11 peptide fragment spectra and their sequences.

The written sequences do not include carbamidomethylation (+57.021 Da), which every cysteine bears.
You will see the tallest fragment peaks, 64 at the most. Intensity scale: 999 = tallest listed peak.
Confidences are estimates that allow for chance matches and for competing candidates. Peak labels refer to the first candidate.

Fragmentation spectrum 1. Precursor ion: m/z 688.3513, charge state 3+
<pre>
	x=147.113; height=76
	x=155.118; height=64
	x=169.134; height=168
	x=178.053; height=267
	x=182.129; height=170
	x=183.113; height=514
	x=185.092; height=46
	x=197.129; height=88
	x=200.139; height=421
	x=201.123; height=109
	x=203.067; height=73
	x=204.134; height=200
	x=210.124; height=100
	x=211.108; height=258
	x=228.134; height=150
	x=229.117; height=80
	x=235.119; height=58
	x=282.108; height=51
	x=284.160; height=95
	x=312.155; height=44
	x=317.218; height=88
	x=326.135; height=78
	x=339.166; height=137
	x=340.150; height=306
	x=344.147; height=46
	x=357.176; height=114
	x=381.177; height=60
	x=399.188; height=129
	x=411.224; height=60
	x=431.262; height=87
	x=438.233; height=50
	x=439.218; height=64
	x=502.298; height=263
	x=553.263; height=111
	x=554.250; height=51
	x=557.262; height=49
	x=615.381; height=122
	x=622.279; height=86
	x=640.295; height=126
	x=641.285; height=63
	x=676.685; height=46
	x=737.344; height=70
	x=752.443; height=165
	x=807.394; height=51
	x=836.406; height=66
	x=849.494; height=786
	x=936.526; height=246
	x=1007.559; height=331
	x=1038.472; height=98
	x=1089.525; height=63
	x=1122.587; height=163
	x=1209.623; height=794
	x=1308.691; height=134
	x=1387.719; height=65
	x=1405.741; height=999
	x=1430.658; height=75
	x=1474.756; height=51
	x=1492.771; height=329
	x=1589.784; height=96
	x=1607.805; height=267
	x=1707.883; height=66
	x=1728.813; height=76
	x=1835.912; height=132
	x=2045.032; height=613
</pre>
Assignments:
147.11,y1
169.13,PV-CO internal
185.09,SP internal
197.13,PV internal
200.14,a2
201.12,VE-CO internal
203.07,DS internal
204.13,y2
210.12,b2-H2O
211.11,b2-NH3
228.13,b2
229.12,VE internal
235.12,PH internal
284.16,SPV internal
317.22,y3
326.14,EVD-H2O internal
339.17,b3-H2O
340.15,b3-NH3
344.15,EVD internal
357.18,b3
399.19,VDSP internal
431.26,y4
438.23,b4-H2O
439.22,b4-NH3
502.30,y5
553.26,b5-H2O
554.25,b5-NH3
615.38,y6
640.30,b6-H2O
737.34,b7-H2O
752.44,y7
836.41,b8-H2O
849.49,y8
936.53,y9
1007.56,y10
1038.47,b10-H2O
1122.59,y11
1209.62,y12
1308.69,y13
1405.74,y14
1430.66,b14-H2O
1474.76,y15-H2O
1492.77,y15
1589.78,y16-H2O
1607.81,y16
1728.81,b17-H2O
1835.91,y18
First choice: QVEVDSPVSDASPHIANIGK [99%]
Theoretical neutral mass: 2062.0331 Da
Order taken from the database: Q1-V2

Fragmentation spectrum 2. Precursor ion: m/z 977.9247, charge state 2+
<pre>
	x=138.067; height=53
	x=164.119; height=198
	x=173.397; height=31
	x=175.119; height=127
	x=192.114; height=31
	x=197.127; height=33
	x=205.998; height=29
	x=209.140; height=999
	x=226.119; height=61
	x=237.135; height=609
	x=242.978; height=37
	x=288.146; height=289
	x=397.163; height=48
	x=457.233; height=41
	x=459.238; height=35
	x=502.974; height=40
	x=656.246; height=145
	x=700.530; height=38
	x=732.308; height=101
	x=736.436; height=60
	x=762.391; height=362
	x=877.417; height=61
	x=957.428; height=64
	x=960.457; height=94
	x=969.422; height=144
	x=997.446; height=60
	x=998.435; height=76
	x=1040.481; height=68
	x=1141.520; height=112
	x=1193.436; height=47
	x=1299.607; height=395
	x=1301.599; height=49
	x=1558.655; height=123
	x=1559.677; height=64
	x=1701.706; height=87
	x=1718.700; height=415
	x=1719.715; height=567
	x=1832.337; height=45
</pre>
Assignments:
175.12,y1
209.14,a2
237.14,b2
397.16,b3
656.25,b6
762.39,y6
877.42,y7
969.42,p-NH3(2+)
1040.48,y8
1141.52,y9
1193.44,b11
1299.61,y11
1558.66,y14
1701.71,y15-NH3
1718.70,y15
1719.72,y15+i
First choice: HVCGSDGTTYDNSCLLR [99%]
Theoretical neutral mass: 1953.8309 Da
Order taken from the database: H1-V2, G4-D6, G7-T8, N12-L16

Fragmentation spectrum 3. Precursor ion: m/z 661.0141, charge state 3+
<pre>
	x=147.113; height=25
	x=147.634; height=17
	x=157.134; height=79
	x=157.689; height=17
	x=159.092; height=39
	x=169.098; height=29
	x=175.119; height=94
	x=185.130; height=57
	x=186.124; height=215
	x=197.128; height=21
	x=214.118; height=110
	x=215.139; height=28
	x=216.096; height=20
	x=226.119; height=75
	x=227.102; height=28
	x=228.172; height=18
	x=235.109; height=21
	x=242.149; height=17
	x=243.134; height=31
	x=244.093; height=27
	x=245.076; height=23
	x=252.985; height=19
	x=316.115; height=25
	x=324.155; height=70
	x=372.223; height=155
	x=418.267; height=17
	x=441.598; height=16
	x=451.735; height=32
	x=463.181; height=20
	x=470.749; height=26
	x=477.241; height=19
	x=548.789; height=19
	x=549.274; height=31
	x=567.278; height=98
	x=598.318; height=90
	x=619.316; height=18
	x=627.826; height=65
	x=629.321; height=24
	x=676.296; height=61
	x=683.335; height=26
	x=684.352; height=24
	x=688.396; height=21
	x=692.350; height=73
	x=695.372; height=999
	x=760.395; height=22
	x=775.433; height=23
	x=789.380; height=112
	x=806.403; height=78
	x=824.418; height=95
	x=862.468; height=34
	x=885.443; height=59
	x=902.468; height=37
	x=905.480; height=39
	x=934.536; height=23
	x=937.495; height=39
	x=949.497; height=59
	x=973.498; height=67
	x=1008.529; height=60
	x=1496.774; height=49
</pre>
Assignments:
147.11,y1
157.13,AI-CO internal
185.13,AI internal
186.12,a2
214.12,b2
215.14,LE-CO internal
226.12,PQ internal
227.10,EP internal
243.13,LE internal
245.08,DE internal
316.12,DEA internal
324.16,EPP internal
372.22,y3
463.18,FDEA internal
598.32,y5
676.30,b6
695.37,y6
789.38,b7
806.40,y7-H2O
824.42,y7
885.44,b8-NH3
902.47,b8
937.50,y8
973.50,b9
1008.53,y9
First choice: NVFDEAILAALEPPEPQK [99%]
Theoretical neutral mass: 1980.0204 Da
Order taken from the database: N1-V2, F3-A6, P14-E15, P16-Q17

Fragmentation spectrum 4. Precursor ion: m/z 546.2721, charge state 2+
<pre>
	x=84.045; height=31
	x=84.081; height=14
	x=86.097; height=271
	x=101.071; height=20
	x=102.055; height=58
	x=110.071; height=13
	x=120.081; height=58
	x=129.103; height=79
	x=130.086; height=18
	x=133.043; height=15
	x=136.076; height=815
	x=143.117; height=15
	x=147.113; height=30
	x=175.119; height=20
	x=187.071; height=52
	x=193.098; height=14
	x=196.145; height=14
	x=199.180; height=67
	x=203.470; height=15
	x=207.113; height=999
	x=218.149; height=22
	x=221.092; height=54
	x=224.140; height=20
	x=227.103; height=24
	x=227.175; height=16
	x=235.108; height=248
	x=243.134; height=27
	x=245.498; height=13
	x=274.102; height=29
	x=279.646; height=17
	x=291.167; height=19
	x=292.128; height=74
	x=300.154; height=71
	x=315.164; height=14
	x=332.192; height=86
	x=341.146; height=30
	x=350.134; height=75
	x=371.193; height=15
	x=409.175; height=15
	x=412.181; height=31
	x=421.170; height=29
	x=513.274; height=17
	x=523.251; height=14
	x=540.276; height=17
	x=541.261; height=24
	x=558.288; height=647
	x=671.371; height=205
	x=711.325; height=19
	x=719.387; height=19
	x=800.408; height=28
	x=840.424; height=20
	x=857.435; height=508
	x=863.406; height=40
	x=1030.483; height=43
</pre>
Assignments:
84.05,imm(E-H2O)
84.08,imm(K-NH3)
86.10,imm(L/I)
102.06,imm(E)
129.10,y1-H2O
130.09,y1-NH3
136.08,imm(Y)
147.11,y1
187.07,GE internal
193.10,YG-CO internal
207.11,a2
218.15,y2
221.09,YG internal
227.10,PE internal
235.11,b2
243.13,EL internal
279.65,y5(2+)
292.13,b3
300.15,GEL internal
315.16,y3-NH3
332.19,y3
341.15,PEN internal
350.13,YGE internal
412.18,PENA internal
421.17,b4
540.28,y5-H2O
541.26,y5-NH3
558.29,y5
671.37,y6
800.41,y7
857.44,y8
First choice: AYGELPENAK [99%]
Theoretical neutral mass: 1090.5295 Da
Order taken from the database: A1-Y2, P6-E7

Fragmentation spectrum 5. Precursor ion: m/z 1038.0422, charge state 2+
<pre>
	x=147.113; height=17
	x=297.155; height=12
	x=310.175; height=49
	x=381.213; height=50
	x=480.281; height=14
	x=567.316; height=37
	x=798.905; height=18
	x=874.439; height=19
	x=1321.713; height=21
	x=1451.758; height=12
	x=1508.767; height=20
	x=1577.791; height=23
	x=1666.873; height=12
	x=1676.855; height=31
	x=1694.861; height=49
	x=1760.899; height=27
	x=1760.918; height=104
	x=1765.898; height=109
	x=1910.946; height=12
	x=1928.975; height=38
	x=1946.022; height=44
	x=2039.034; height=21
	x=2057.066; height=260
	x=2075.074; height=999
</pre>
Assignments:
147.11,y1
297.16,b3-H2O
310.18,y2
381.21,y3
480.28,y4
567.32,y5
1321.71,y11
1508.77,b13
1577.79,b14-H2O
1666.87,a15
1676.86,b15-H2O
1694.86,b15
1760.92,y15
1765.90,b16
1910.95,b17-H2O
1928.98,b17
1946.02,y17
2075.07,p
First choice: EGKPLNDEERNLLSVAYK [90%]
Theoretical neutral mass: 2074.0695 Da
Order taken from the database: G2-K3, P4-D7, E8-L13

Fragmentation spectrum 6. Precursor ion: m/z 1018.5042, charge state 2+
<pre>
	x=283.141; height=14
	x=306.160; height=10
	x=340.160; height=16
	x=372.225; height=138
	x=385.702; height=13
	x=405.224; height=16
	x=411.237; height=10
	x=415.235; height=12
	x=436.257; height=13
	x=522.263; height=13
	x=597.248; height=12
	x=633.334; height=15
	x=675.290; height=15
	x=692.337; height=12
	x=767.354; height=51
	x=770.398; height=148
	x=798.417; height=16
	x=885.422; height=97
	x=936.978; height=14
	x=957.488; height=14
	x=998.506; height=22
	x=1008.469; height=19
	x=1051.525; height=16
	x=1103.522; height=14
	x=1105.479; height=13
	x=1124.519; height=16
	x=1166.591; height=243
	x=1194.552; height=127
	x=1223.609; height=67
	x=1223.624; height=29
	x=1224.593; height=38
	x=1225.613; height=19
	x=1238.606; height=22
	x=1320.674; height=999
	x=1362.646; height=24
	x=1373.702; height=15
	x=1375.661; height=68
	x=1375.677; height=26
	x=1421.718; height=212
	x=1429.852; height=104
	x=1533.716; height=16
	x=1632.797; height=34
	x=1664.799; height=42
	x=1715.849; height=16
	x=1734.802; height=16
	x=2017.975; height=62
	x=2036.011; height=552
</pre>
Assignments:
372.23,y4
798.42,b7
936.98,y18(2+)
1225.61,b12
1238.61,y12
1375.66,y13
1664.80,b15
2036.01,p
First choice: YPSLSIHGIEGAFYEPGAK [90%]
Theoretical neutral mass: 2035.0051 Da
Order taken from the database: P2-I6, G8-A12, F13-E15, P16-K19

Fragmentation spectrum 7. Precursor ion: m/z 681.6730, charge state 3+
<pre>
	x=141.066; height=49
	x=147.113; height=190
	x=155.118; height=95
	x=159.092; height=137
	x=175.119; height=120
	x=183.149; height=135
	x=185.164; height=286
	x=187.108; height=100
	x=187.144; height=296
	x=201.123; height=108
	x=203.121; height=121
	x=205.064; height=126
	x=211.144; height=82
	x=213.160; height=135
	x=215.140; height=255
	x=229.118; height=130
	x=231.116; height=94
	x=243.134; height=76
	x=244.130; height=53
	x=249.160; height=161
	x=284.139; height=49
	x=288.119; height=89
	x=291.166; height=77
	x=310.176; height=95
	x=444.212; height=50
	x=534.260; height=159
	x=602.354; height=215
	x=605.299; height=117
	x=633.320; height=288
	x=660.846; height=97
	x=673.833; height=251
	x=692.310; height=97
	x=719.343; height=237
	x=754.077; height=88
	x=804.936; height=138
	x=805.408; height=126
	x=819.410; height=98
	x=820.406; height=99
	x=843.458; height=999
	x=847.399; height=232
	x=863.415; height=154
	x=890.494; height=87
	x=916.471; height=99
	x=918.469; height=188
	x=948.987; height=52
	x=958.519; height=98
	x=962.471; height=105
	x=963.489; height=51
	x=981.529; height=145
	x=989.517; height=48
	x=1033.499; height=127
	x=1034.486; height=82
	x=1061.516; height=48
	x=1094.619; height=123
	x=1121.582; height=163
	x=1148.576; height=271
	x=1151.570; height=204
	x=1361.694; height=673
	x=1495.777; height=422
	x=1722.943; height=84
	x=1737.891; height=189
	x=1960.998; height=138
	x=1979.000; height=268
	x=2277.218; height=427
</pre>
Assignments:
141.07,b2-CH4SO
147.11,y1
205.06,b2
310.18,y2
804.94,y14(2+)
890.49,y8-NH3
1495.78,y13
1737.89,y15
First choice: M(+15.99)GTELSTEDRNLLSVAYK [90%]
Theoretical neutral mass: 2041.9990 Da
Order taken from the database: M1-G2, S6-A16

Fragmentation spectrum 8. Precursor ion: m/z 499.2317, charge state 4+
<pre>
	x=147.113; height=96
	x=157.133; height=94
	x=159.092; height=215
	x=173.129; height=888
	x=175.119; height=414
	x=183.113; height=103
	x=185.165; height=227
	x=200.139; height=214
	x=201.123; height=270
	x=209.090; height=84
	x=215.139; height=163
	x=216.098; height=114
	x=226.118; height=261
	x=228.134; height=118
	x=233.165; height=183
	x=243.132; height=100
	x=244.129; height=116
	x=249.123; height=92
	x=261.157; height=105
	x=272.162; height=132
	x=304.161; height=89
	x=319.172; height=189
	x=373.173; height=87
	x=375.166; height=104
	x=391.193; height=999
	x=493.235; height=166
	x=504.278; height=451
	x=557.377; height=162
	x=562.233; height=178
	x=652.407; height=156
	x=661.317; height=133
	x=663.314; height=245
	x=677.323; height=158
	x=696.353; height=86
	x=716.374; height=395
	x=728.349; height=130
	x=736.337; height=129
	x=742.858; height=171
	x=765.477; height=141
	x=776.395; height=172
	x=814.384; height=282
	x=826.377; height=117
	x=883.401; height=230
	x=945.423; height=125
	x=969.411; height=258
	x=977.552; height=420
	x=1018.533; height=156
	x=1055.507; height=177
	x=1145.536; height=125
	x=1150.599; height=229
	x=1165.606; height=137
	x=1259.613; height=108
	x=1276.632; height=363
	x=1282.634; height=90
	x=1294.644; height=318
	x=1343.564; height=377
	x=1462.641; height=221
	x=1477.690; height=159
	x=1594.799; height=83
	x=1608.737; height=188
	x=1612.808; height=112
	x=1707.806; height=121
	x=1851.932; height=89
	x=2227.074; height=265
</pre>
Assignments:
175.12,y1
226.12,b2-H2O
244.13,b2
304.16,y2
373.17,b3
375.17,b10(3+)
391.19,y3
504.28,y4
969.41,b8
1145.54,y10-NH3
1343.56,b12
First choice: DKECDAIHPGYGFLSER [99%]
Theoretical neutral mass: 1992.9000 Da
Order taken from the database: D1-K2, C4-H8, P9-G10, Y11-G12

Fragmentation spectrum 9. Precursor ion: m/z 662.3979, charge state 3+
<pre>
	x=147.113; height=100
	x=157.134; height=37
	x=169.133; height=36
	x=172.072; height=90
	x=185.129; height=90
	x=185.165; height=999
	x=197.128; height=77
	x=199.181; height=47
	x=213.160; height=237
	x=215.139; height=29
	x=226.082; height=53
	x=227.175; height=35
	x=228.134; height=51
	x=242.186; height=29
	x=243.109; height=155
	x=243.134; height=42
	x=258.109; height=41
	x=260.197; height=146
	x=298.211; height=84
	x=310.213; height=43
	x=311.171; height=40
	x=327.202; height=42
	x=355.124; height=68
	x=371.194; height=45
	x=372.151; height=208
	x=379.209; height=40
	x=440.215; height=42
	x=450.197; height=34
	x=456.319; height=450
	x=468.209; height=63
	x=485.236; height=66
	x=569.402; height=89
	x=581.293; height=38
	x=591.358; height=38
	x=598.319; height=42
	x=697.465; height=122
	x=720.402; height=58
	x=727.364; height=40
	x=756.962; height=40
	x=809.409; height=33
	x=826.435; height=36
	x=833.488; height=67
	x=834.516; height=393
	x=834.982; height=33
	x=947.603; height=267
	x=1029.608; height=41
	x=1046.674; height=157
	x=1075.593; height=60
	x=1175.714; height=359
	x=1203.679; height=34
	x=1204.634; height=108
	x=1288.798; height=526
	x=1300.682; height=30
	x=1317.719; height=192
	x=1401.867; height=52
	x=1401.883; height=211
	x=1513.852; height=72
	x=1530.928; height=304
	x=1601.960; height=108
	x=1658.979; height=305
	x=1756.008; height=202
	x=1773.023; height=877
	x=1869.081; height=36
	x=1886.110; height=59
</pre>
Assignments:
147.11,y1
169.13,PV-CO internal
172.07,NG internal
185.17,a2
197.13,PV internal
199.18,IL-CO internal
213.16,b2
215.14,EI-CO internal
227.18,IL internal
228.13,IN internal
242.19,y2-H2O
243.11,NGA internal
243.13,EI internal
258.11,GAE internal
260.20,y2
310.21,LPV internal
327.20,b3
371.19,GAEI internal
372.15,NGAE internal
379.21,LHQ internal
456.32,y4
569.40,y5
697.47,y6
756.96,y13-H2O(2+)
834.52,y7
947.60,y8
1046.67,y9
1175.71,y10
1288.80,y11
1401.88,y12
1530.93,y13
1601.96,y14
1658.98,y15
1756.01,y16-NH3
1773.02,y16
1869.08,y17-NH3
1886.11,y17
First choice: VINGAEILEVLHQLPVIK [99%]
Theoretical neutral mass: 1984.1721 Da
Order taken from the database: P15-V16

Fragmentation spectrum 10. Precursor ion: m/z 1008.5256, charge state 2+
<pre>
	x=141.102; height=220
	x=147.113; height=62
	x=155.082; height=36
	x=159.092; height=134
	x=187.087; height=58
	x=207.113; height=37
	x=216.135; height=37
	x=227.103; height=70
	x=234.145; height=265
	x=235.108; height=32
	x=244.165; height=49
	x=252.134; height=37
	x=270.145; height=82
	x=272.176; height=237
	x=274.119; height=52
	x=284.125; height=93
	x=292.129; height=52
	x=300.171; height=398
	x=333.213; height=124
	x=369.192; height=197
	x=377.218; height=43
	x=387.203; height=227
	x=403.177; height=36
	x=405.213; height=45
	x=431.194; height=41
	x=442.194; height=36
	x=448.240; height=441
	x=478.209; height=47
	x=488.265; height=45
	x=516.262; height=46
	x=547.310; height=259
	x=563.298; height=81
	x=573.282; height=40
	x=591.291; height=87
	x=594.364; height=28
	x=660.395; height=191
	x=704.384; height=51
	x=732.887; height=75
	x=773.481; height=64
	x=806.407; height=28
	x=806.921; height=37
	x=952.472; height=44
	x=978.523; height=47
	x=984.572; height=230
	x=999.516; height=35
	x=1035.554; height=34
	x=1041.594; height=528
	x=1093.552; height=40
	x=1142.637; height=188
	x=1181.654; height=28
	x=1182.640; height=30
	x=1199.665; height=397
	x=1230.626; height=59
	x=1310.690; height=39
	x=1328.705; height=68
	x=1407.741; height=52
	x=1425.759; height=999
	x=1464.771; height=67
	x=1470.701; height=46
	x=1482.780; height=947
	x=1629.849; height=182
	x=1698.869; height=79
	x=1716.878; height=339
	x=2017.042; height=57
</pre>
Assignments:
147.11,y1
155.08,GP internal
159.09,imm(W)
207.11,SF-CO internal
216.14,y2-H2O
227.10,PE internal
234.15,y2
235.11,SF internal
272.18,a2
274.12,WS internal
284.13,GPE internal
292.13,SFG internal
300.17,b2
333.21,y3
369.19,b3-H2O
387.20,b3
431.19,FGPE internal
442.19,PEGTG internal
448.24,y4
478.21,WSFG internal
516.26,b4-H2O
547.31,y5
563.30,a5
573.28,b5-H2O
591.29,b5
660.40,y6
704.38,y14-H2O(2+)
732.89,y15-H2O(2+)
773.48,y7
806.92,y16-NH3(2+)
984.57,y9
999.52,p-H2O(2+)
1041.59,y10
1142.64,y11
1181.65,y12-H2O
1182.64,y12-NH3
1199.67,y12
1310.69,y13-H2O
1328.71,y13
1407.74,y14-H2O
1425.76,y14
1464.77,y15-H2O
1482.78,y15
1629.85,y16
1698.87,y17-H2O
1716.88,y17
First choice: IWSFGPEGTGPNLLVDVSK [99%]
Theoretical neutral mass: 2015.0364 Da
Order taken from the database: I1-W2, P11-N12

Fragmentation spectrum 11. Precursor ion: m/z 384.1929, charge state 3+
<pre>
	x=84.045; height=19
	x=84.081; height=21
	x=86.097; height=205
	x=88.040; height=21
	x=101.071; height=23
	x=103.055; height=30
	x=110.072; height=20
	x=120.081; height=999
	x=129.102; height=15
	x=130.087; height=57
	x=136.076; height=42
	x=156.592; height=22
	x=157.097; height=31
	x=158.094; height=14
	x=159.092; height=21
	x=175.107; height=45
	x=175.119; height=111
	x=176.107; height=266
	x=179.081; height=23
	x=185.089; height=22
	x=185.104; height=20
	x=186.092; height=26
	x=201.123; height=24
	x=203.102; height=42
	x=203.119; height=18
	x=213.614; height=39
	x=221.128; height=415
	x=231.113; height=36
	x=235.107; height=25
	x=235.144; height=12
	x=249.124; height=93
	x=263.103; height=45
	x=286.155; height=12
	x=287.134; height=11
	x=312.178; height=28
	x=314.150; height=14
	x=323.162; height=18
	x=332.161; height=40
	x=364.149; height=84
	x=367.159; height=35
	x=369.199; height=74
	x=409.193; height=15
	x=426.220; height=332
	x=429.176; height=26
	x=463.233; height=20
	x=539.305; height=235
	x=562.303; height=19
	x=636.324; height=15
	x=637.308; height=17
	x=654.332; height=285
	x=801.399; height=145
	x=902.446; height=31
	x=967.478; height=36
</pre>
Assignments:
86.10,imm(L/I)
88.04,imm(D)
110.07,imm(H)
120.08,imm(F)
156.59,y2(2+)
158.09,y1-NH3
175.11,TT-CO internal
175.12,y1
185.10,y3(2+)
203.10,TT internal
213.61,y4(2+)
221.13,a2
231.11,b2-H2O
235.11,FD-CO internal
249.12,b2
263.10,FD internal
312.18,y2
332.16,b3-H2O
364.15,TFD internal
369.20,y3
409.19,y4-NH3
426.22,y4
539.31,y5
636.32,y6-H2O
637.31,y6-NH3
654.33,y6
801.40,y7
902.45,y8
First choice: FTTFDLGGHR [99%]
Theoretical neutral mass: 1149.5567 Da
Order taken from the database: F1-T2

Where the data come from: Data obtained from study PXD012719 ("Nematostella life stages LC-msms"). The specimen is from Nematostella vectensis. Proteolysis was carried out with trypsin. Analysis was carried out on Q Exactive. Fragments with a clear isotope pattern were recalculated as singly charged ions.